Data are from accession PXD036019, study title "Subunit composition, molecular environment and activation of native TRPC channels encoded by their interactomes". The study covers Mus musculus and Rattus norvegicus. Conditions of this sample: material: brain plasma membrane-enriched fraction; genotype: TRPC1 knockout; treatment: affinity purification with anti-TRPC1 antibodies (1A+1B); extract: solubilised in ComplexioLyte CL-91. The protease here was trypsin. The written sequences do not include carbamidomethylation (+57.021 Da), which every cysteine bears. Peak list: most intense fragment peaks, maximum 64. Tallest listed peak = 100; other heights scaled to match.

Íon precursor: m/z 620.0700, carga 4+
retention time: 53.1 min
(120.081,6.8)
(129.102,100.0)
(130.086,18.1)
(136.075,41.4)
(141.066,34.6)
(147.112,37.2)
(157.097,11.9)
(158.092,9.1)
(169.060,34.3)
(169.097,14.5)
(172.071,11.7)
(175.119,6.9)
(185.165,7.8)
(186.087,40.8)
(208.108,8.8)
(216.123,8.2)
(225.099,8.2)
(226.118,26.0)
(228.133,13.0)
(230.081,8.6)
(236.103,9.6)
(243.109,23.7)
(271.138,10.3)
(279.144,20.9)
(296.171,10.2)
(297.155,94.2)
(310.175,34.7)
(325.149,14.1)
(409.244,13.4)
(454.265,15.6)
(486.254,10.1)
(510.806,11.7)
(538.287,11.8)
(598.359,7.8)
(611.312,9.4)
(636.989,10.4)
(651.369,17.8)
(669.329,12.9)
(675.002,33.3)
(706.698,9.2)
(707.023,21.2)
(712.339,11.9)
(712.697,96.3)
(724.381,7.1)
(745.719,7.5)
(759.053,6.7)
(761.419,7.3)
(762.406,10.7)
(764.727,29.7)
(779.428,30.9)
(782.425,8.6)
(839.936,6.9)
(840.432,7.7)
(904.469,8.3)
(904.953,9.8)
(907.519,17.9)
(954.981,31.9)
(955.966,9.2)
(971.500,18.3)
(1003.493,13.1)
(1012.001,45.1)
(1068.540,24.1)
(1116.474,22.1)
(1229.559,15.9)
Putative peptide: ANGVLNTEDREEEIKQIEVYK
Assignment confidence: almost certain, 99%
PTMs: none
Precursor error: +2.6 ppm
Matched intensity: 66%
Neutral mass: 2476.251 Da
Residues the ladder does not order: A1-N2, T7-E8, R10-E13
Ion assignments: y1-H2O = 129.102, y17(3+) = 712.697, y16(2+) = 1012.001, Imm-Y = 136.075, b2 = 186.087, y1 = 147.112, y2 = 310.175, b2-NH3 = 169.060, y16(3+) = 675.002, y15(2+) = 954.981, y6 = 779.428, y19(3+) = 764.727, y17(2+) = 1068.540, b3 = 243.109, y1-NH3 = 130.086, y7 = 907.519, y5 = 651.369, y7(2+) = 454.265, b4-NH3 = 325.149, y3 = 409.244, y16-NH3(2+) = 1003.493, int. LN = 228.133, int. GV = 157.097, y4 = 538.287, y8(2+) = 510.806, int. NG = 172.071, y6-NH3 = 762.406, y15(3+) = 636.989, int. NGV = 271.138, a2 = 158.092, y12(2+) = 782.425, b3-H2O = 225.099, y13(2+)+i = 840.432, y18(3+) = 745.719, y6-H2O = 761.419, y13(2+) = 839.936